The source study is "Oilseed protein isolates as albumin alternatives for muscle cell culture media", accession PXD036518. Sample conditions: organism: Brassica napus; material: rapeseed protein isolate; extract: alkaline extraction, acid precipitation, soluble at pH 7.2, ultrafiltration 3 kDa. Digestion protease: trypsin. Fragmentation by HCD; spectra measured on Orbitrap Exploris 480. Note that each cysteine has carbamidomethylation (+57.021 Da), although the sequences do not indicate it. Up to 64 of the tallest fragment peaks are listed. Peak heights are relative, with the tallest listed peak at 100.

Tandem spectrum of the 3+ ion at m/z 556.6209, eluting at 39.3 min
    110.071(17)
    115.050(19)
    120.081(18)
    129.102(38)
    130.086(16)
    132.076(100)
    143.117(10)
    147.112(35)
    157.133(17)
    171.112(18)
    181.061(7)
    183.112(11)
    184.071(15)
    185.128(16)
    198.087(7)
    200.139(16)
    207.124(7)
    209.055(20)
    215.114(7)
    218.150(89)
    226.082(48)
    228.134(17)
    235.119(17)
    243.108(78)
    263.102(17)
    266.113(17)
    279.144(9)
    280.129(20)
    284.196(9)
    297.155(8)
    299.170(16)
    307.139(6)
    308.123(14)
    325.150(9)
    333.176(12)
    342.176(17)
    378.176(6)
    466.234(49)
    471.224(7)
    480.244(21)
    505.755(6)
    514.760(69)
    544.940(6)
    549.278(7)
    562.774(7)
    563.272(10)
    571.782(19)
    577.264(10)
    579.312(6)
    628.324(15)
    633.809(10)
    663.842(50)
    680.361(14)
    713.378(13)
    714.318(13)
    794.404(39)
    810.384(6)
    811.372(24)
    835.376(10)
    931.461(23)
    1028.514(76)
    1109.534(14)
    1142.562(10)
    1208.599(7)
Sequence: NQVALNPHNTVFDAK
Confidence: 0.99
Mods: none
Explained intensity: 73%
Bond coverage: 13 of 14
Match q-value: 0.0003
Order taken from the database: N1-Q2
Peak identities:
imm(H) 110.071
imm(F) 120.081
y1-H2O 129.102
y1-NH3 130.086
int(VA-CO) 143.117
y1 147.112
int(AL-CO) 157.133
int(VA) 171.112
int(AL) 185.128
y2-H2O 200.139
int(PH-CO) 207.124
a2 215.114
y2 218.150
b2-NH3 226.082
int(QV) 228.134
int(PH) 235.119
b2 243.108
int(FD) 263.102
int(VAL) 284.196
int(QVA) 299.170
b3-NH3 325.150
y3 333.176
b3 342.176
y8++ 466.234
y4 480.244
y9-H2O++ 505.755
y9++ 514.760
int(PHNTV) 549.278
y10-H2O++ 562.774
y10-NH3++ 563.272
y10++ 571.782
y5 579.312
y11++ 628.324
y12++ 663.842
y6 680.361
y13++ 713.378
y7 794.404
y8 931.461
y9 1028.514
y10 1142.562